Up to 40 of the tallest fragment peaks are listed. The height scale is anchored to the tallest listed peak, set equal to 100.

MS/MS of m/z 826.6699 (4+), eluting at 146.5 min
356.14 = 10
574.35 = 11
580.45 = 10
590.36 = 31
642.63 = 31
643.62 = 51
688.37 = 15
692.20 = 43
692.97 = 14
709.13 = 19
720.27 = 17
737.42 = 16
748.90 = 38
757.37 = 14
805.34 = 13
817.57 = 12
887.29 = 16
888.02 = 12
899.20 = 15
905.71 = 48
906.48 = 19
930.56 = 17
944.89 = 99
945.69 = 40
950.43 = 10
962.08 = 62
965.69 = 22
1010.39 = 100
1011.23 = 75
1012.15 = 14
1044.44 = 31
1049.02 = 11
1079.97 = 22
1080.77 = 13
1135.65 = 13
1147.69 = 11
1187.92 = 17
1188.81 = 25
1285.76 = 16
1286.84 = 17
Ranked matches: {"[+304.2071]-GLDFPAIQHVINYDMPEEIENYVHR": 0.99}
Chemical formula: C143[13C]7H224N36[15N]2O44S; Calculated mass: 3302.6355 Da; Error: +4.5 ppm; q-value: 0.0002; Species: Homo sapiens; Order taken from the database: G1-D3, P5-Q8, Y22-R25
Interpreted peaks: 574.35 [y_4], 590.36 [b_3], 642.63 [b_9^2], 643.62 [y_10^2], 688.37 [y_5], 692.20 [b_10^2], 709.13 [y_11^2], 720.27 [y_17^3], 737.42 [b_4], 748.90 [b_11^2], 805.34 [b_12^2], 817.57 [y_6], 887.29 [b_13^2], 930.56 [y_7], 944.89 [b_14^2], 1010.39 [b_15^2], 1079.97 [y_17^2], 1187.92 [b_18^2], 1188.81 [y_9], 1285.76 [y_10]

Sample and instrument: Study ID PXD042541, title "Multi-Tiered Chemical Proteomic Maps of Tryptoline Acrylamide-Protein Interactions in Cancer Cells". Material from Homo sapiens was analysed. The sample: strain: Ramos; material: cells. The peptides result from digestion with trypsin. The fragments were produced by CID. Fragment m/z values are accurate only to about 0.5.